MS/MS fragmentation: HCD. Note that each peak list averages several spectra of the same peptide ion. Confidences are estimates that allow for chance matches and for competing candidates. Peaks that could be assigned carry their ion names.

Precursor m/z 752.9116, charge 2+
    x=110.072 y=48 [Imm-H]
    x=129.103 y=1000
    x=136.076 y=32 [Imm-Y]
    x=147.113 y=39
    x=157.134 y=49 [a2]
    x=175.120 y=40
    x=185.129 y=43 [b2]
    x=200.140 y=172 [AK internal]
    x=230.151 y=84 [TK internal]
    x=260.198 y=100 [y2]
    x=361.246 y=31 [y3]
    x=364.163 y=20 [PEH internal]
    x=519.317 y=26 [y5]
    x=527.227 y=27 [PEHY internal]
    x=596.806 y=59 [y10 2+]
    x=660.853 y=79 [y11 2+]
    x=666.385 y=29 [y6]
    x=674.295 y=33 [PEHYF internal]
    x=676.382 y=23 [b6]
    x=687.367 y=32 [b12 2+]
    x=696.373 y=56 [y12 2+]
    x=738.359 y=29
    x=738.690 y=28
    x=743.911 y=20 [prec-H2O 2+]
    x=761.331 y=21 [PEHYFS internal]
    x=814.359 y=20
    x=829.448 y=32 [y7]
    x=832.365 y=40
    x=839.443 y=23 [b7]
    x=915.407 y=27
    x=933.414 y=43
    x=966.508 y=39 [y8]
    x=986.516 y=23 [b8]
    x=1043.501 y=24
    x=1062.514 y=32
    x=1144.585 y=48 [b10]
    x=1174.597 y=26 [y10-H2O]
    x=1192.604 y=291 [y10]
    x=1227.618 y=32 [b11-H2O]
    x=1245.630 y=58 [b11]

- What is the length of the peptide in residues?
  Its length is 13 residues.

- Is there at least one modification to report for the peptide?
  Negative.

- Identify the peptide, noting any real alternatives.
  1. IAKPEHYFSATKL (99%)

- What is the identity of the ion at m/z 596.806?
  The signal at m/z 596.806 corresponds to y10 2+, namely the last 10 residues (PEHYFSATKL), charge 2+.

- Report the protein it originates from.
  Pyridoxal kinase PdxY (pdxY, P77150), residues 275 to 287.